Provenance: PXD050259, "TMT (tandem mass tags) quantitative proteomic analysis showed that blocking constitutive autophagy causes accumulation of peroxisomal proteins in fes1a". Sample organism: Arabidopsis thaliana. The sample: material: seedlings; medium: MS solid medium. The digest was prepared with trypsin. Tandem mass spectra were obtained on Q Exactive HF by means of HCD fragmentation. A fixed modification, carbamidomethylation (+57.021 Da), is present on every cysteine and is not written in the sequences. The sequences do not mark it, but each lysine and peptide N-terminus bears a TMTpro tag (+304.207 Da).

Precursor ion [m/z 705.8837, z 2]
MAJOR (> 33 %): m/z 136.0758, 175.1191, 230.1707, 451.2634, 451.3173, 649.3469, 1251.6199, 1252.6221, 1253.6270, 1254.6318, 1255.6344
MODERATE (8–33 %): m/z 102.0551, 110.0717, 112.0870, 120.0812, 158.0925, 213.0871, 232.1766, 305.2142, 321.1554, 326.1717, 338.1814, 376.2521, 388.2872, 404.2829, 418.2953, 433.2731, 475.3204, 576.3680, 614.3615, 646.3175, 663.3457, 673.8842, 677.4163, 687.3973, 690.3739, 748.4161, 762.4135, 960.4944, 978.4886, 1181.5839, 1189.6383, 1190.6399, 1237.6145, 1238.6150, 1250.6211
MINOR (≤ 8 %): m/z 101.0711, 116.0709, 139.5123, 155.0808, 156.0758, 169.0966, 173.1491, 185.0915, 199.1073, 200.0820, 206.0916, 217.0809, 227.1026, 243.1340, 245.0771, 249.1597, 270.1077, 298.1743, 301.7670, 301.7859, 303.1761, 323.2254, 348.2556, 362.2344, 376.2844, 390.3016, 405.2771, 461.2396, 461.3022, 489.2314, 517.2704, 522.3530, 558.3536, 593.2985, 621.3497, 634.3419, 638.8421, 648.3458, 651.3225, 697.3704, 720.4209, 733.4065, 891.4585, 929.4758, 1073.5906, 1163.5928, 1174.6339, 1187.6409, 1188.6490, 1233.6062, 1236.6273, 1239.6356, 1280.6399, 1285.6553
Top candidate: QSEVPDIYR
Confidence: 99%
Runners-up: -
Molecular formula: C56[13C]7H100N14[15N]2O20; Monoisotopic mass: 1409.7475 Da; Precursor error: +3.8 ppm; Share of listed intensity explained: 37%; Neutral mass: 1409.753 Da; Order taken from the database: P5-D6
Peak identities:
  101.07 Imm-Q
  102.06 Imm-E
  112.09 Imm-R-NH3
  136.08 Imm-Y
  158.09 y1-NH3
  175.12 y1
  305.21 tag ion
  321.16 y2-NH3
  326.17 int EVP
  338.18 y2
  405.28 a1
  433.27 b1
  451.26 y3
  489.23 int PDIY
  621.35 a3
  646.32 y5-NH3
  649.35 b3
  663.35 y5
  697.37 parent-NH3^2+
  720.42 a4
  748.42 b4
  762.41 y6
  891.46 y7
  960.49 b6
  978.49 y8